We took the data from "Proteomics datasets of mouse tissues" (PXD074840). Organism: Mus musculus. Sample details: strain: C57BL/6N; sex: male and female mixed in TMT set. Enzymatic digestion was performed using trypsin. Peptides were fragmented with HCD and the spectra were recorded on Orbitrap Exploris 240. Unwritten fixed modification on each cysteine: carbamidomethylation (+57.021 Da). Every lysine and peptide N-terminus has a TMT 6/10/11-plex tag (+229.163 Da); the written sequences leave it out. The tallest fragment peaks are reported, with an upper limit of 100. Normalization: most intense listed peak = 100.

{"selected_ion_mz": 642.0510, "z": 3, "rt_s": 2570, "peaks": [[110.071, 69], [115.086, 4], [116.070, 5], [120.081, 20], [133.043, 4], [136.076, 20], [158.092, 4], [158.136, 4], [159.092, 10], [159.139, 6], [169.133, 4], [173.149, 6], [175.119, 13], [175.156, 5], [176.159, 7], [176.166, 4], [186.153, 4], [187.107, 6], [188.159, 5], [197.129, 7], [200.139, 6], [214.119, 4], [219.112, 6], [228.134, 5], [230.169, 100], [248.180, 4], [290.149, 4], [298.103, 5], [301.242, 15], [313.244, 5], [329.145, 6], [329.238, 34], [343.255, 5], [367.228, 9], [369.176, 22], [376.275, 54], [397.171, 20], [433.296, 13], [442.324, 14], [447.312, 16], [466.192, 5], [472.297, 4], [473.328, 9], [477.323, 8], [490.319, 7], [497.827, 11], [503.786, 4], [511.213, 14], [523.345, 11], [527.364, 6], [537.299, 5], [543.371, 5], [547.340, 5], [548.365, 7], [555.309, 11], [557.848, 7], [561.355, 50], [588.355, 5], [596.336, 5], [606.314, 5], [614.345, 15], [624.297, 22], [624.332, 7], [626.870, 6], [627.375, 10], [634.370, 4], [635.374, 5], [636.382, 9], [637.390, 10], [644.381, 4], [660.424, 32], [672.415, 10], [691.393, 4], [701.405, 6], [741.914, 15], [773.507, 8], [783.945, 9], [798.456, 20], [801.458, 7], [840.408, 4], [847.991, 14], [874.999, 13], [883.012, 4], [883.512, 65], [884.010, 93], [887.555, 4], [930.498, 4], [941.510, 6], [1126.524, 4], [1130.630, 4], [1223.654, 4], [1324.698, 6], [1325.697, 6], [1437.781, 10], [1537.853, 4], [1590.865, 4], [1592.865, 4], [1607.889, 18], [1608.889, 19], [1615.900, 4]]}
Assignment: VITEEEKNFK
Match confidence: 99%
Also possible: n/a
Molecular formula: C79[13C]12H149N16[15N]3O25; Precursor error: +1.4 ppm; Matched intensity: 30%; Bond coverage: 9 of 9; Protein's organism: Mus musculus
Peaks accounted for:
intact tag: 230.169
y1: 376.275
b1: 329.238
imm. F: 120.081
y9^2+: 798.456
y8^2+: 741.914
a1: 301.242
b2: 442.324
y4^2+: 497.827
y2: 523.345
b4: 672.415
y3: 637.390
parent-17^3+: 636.382
b5: 801.458
y6^2+: 626.870
b8^2+: 701.405
b3: 543.371
b7-18^2+: 635.374
y7^2+: 691.393
b6: 930.498
b7^2+: 644.381